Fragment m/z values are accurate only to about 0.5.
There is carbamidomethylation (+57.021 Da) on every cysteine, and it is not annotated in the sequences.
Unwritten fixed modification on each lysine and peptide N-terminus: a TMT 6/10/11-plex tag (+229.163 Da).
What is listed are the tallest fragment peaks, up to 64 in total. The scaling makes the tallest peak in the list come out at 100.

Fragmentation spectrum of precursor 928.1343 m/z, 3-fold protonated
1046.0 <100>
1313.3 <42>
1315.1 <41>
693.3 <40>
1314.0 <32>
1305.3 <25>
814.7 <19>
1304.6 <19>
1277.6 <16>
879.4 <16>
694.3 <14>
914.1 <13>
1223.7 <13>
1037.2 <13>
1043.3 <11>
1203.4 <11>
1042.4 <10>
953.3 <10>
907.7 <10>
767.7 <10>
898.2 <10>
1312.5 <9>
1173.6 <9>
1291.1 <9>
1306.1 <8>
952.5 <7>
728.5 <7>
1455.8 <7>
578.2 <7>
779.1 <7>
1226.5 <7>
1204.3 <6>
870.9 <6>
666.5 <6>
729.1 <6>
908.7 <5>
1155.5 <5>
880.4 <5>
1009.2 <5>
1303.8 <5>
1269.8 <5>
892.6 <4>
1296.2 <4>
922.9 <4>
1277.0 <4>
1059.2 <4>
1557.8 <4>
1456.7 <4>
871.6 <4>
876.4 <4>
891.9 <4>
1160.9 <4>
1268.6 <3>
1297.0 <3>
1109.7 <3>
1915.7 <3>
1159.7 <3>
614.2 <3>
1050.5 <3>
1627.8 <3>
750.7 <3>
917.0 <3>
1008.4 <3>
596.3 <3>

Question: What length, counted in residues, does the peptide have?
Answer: 20 amino acid residues.

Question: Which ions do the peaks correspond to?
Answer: y5 666.5, y10 1455.8, y10²⁺ 728.5, y11²⁺ 779.1, y12 1627.8, y12²⁺ 814.7, y13²⁺ 870.9, y14²⁺ 952.5, y16²⁺ 1046.0, y19²⁺ 1203.4, b3 578.2, b4 693.3, b6 879.4, b7 1042.4, b8 1155.5, b9 1226.5, b15²⁺ 1059.2, b16²⁺ 1109.7, b17²⁺ 1173.6, b19²⁺ 1304.6, y18-H2O³⁺ or y6 767.7, b4+i 694.3, b6+i 880.4, y10+i 1456.7

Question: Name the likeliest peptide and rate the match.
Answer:
1) FSNDGEYLATGCNKTTQVYR - 0.99

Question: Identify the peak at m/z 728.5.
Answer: m/z 728.5 represents y10²⁺, namely the last 10 residues (GCNKTTQVYR), charge 2+.

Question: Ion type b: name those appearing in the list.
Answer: b3, b4, b6, b7, b8, b9, b15, b16, b17 and b19.